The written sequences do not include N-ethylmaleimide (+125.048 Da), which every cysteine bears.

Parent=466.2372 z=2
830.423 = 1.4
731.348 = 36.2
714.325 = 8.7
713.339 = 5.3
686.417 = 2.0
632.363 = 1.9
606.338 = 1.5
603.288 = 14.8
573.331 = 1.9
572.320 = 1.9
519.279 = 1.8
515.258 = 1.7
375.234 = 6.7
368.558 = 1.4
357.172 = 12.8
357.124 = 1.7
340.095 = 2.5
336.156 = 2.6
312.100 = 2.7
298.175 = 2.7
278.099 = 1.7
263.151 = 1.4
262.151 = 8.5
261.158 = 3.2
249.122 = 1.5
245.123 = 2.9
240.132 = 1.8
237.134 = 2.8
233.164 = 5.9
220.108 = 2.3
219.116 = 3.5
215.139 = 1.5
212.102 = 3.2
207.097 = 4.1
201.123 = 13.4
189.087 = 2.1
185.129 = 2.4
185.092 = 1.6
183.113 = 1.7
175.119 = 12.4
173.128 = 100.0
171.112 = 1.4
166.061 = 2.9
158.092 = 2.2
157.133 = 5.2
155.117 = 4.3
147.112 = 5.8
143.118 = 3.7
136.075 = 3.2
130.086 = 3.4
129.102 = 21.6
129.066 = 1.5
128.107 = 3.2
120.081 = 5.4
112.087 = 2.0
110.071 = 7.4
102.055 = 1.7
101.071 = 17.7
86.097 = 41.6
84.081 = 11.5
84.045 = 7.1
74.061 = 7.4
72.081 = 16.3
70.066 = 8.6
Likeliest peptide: TVQCLSR
Confidence: very high, 99%
PTMs: only the fixed ones | Calculated mass: 930.4593 Da | Intensity explained: 67% | Backbone bonds with an ion: 6 of 6 | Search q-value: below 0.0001 | Protein: Propionyl-CoA carboxylase alpha chain, mitochondrial (Pcca, A0A8I6A8G9) | Protein positions: 624-630 | Protein's organism: Rattus norvegicus | Order not fixed by the main ion series: none
Assigned peaks: imm(V) 72.081 | a1 74.061 | imm(Q-NH3) 84.045 | imm(L/I) 86.097 | imm(Q) 101.071 | imm(R-NH3) 112.087 | y1-NH3 158.092 | a2 173.128 | y1 175.119 | b2-H2O 183.113 | b2 201.123 | y2-NH3 245.123 | y2 262.151 | int(QC) 357.124 | y5-H2O^2 357.172 | y3 375.234 | y4 603.288 | y5-H2O 713.339 | y5-NH3 714.325 | y5 731.348 | y6 830.423

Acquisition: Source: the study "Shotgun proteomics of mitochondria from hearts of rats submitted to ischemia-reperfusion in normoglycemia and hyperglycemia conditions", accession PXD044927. Derived from Rattus norvegicus. Sample conditions: material: cardiac mitochondria; treatment: ex vivo ischemia-reperfusion; medium: hyperglycemic Krebs-Henseleit buffer. The sample was digested using trypsin. Analysis was carried out on Q Exactive HF.